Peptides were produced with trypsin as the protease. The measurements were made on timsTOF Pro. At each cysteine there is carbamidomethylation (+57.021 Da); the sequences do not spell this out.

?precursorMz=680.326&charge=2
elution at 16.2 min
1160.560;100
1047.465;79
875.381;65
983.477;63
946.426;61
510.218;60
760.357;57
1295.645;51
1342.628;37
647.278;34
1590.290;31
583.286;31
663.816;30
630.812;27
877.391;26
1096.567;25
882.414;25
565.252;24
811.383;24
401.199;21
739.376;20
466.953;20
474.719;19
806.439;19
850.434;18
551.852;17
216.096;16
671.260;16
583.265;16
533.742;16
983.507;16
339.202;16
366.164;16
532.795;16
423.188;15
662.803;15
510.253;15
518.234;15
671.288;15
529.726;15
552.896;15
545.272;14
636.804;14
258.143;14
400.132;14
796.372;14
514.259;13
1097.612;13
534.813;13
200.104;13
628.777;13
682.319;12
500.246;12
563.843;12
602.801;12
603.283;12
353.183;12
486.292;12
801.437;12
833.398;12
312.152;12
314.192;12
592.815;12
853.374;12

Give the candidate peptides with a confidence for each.
1) AQLTADLHSM(+15.99)EK (99%)

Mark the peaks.
423.188 (y3); 510.218 (y4); 647.278 (y5); 760.357 (y6); 875.381 (y7); 946.426 (y8); 1047.465 (y9); 1160.560 (y10); 200.104 (b2); 850.434 (b8); 258.143 (y2-H2O); 811.383 (y7-CH4SO); 983.477 (y9-CH4SO); 583.265 (b6-NH3); 833.398 (b8-NH3); 533.742 (b10-H2O²⁺); 401.199 (int LTAD)